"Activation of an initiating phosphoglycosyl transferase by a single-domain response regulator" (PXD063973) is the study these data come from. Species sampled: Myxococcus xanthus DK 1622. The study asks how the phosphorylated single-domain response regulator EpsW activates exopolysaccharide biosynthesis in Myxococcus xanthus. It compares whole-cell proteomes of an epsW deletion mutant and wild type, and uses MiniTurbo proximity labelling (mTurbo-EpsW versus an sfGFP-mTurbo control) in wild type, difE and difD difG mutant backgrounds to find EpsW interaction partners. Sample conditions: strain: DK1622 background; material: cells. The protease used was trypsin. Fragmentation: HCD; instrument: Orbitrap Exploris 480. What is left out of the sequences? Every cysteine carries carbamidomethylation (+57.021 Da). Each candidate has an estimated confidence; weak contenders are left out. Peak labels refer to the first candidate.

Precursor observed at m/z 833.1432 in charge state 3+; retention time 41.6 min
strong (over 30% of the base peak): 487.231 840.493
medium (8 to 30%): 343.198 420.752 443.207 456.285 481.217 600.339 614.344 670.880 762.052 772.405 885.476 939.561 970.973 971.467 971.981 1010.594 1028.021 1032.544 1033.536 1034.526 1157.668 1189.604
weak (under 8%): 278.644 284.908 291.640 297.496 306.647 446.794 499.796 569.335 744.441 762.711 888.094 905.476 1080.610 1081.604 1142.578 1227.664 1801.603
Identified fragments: 840.493 -> y(8), 420.752 -> y(8)++, 939.561 -> y(9) +V, 1010.594 -> y(10) +A, 1157.668 -> y(11) +F, 343.198 -> b(3) +LTQ, 456.285 -> b(4) +L, 1080.610 -> b(10), 1227.664 -> b(11) +F, 614.344 -> b(11)++, 670.880 -> b(12)++ +L
Proposed peptide: LTQLPGKQDVFLFAVPDVAAVLR [90%]
Elemental formula: C117H189N29O31; Calculated monoisotopic mass: 2496.4104 Da; Mass error: -1.1 ppm; Matched intensity: 40%; Bond coverage: 8 of 22; From protein: Oxidoreductase, FAD-binding (MXAN_6357, Q1CYP2); Location: 217-239; Protein's organism: Myxococcus xanthus; Neutral mass: 2496.408 Da; Residues whose order the peaks leave open: L1-Q3, P5-V10, P16-R23